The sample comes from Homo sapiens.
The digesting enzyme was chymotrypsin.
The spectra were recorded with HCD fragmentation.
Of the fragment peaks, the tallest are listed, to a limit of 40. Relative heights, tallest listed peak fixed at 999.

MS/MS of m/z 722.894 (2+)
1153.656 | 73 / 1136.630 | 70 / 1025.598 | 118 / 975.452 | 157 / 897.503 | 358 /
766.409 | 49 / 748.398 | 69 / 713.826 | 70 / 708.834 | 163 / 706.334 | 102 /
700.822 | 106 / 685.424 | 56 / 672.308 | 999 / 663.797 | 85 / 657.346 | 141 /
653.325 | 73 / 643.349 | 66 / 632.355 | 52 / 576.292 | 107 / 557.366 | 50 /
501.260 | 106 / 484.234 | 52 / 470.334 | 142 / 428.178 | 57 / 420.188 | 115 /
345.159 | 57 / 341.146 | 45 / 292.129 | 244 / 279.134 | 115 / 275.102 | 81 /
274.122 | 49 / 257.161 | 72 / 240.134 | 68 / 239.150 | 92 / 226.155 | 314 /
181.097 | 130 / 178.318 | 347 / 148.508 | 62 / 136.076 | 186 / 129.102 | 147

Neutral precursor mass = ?
Subtract 1.00728 from the m/z and multiply the result by 2: 1443.773 Da.

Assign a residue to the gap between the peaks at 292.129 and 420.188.
Gap of 128.059 observed, consistent with residue mass 128.059 for glutamine (Q).

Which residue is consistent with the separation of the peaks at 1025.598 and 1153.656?
Taking the difference yields 128.058, in agreement with glutamine (Q), residue mass 128.059.

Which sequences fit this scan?
YQQKPDQSPKLL (0.99)

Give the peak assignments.
897.503 y8
292.129 b2
136.076 imm. Y
975.452 b8
470.334 y4
657.346 b11++
1025.598 y9
420.188 b3
275.102 b2-NH3
653.325 int. PDQSPK
1153.656 y10
1136.630 y10-NH3
428.178 int. PDQS
685.424 y6
632.355 y11-H2O++
557.366 y5
274.122 b2-H2O
341.146 int. PDQ